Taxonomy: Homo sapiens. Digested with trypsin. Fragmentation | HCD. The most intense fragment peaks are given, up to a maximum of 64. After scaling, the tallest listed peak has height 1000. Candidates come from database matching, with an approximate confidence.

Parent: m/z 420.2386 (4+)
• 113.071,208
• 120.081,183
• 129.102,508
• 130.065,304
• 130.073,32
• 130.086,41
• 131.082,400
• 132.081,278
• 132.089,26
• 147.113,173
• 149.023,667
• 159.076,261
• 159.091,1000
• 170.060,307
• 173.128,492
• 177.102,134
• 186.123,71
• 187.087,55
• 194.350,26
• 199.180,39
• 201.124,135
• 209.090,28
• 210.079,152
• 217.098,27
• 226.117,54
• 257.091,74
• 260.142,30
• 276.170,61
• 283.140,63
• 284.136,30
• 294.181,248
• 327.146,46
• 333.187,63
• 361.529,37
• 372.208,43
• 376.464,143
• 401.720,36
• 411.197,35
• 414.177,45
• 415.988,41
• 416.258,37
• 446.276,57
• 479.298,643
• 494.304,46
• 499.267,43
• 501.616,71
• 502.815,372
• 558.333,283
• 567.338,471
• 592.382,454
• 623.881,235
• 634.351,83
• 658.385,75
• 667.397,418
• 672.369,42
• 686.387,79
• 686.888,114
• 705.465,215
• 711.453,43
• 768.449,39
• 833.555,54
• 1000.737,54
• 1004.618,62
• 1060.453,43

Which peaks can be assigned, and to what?
147.11,y1 +K
294.18,y2 +F
479.30,y4 +GK
592.38,y5 +I
705.47,y6 +L
833.56,y7 +K
1004.62,y9 +GN
502.82,y9^2+
567.34,y10^2+ +E
623.88,y11^2+ +L
416.26,y11^3+
667.40,y12^2+ +S
159.08,b2 +GT
129.10,y1-H2O
130.09,y1-NH3
276.17,y2-H2O
494.30,y9-NH3^2+
558.33,y10-H2O^2+
658.39,y12-H2O^2+
327.15,b3-H2O
414.18,b4-H2O
131.08,a2
173.13,internal SL-CO
186.12,internal GK
201.12,internal SL
446.28,internal IGKF
120.08,imm F
159.09,imm W

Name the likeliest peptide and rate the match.
1. GTWSLEGNKLIGKFK | firm

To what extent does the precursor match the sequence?
The theoretical m/z is 420.2385, which gives an error of +0.2 ppm.